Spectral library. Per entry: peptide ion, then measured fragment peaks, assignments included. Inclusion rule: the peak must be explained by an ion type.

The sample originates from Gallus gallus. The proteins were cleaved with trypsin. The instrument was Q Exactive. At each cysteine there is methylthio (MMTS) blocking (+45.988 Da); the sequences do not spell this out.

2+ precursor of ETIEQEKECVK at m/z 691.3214
102.055 85 a1
130.085 149 y1-NH3
147.111 282 y1
197.129 270 internal-TI-H2O
203.103 107 a2
213.087 195 b2-H2O
215.140 65 internal-TI
231.097 151 b2
246.181 59 y2
326.172 116 b3-H2O
344.182 35 b3
395.180 49 y3
446.208 31 y7-H2O(2+)
455.212 45 y7(2+)
485.728 476 b8-NH3(2+)
510.727 79 y8-H2O(2+)
519.734 55 y8(2+)
524.218 62 y4
576.276 98 y9(2+)
652.318 73 y5
682.318 141 precursor-H2O(2+)
781.357 93 y6
892.389 87 y7-NH3
909.419 119 y7
970.447 999 b8-NH3
1020.446 67 y8-H2O
1038.460 215 y8
1151.547 93 y9
Estimated confidence: 0.99